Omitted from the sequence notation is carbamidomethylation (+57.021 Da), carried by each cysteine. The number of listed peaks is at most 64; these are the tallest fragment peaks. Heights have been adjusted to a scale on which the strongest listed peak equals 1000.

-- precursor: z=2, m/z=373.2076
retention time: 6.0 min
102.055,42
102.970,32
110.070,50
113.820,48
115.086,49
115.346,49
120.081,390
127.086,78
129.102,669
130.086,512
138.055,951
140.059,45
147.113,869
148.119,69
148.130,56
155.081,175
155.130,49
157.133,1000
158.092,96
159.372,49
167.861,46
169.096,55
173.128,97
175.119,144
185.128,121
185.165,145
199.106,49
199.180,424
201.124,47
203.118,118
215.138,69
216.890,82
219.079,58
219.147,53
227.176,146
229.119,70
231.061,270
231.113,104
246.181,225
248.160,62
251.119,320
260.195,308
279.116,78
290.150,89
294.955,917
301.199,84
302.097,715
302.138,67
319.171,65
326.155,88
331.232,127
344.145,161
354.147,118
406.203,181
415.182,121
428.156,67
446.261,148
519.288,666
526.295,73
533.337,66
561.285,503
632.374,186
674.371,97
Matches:
1. ALDDAIK - 99%
Formula: C32H56N8O12 | Calculated monoisotopic mass: 744.4018 Da | Error: -1.5 ppm | Share of listed intensity explained: 41% | Bonds covered: 6 of 6 | Neutral mass: 744.401 Da | Order not shown by the fragments: none
Annotation:
| m/z | ion |
|---|---|
| 157.133 | a2 |
| 147.113 | y1 |
| 302.097 | internal DDA |
| 129.102 | y1-H2O |
| 130.086 | y1-NH3 |
| 561.285 | y5 |
| 260.195 | y2 |
| 344.145 | internal LDD |
| 446.261 | y4 |
| 331.232 | y3 |
| 185.128 | b2 |
| 415.182 | b4 |
| 674.371 | y6 |

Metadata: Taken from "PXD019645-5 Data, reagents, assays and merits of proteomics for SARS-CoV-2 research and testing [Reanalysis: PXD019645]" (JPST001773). The enzyme used for digestion was trypsin. Data acquired on Orbitrap Fusion Lumos.